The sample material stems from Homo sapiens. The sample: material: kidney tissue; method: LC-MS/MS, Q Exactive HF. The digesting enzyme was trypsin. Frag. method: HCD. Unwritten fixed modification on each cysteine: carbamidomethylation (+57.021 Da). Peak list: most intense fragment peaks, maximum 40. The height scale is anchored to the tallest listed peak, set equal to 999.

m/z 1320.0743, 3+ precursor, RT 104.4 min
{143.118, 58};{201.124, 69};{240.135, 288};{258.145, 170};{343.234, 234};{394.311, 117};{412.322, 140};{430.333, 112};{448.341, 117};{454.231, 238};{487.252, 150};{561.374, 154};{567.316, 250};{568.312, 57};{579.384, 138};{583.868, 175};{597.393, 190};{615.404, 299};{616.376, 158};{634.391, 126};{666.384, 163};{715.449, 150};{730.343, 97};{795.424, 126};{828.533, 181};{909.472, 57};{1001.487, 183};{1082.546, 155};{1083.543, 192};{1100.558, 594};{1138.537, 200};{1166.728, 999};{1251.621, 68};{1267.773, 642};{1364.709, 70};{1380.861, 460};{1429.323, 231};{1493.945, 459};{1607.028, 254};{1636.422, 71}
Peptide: VTGISGATAENVPVEQIVENNDIIILTPQILVNNLKK via the M+1 peak
Confidence: 0.90
PTMs: none; Calculated monoisotopic mass: 3956.1834 Da; Share of listed intensity explained: 72%; Cleavages seen: 12 of 36; Precursor neutral mass: 3957.201 Da (M+1 peak)
Marked peaks: 616.38 (y5) | 715.45 (y6) | 828.53 (y7) | 1166.73 (y10) | 583.87 (y10^2) | 1267.77 (y11) | 634.39 (y11^2) | 1380.86 (y12) | 1493.95 (y13) | 1607.03 (y14) | 1429.32 (y25^2) | 201.12 (b2) | 258.15 (b3) | 1001.49 (b11) | 1100.56 (b12) | 240.14 (b3-18) | 568.31 (b7-18) | 1082.55 (b12-18) | 454.23 (int PVEQ) | 567.32 (int PVEQI) | 666.38 (int PVEQIV) | 1083.54 (b12-18+i)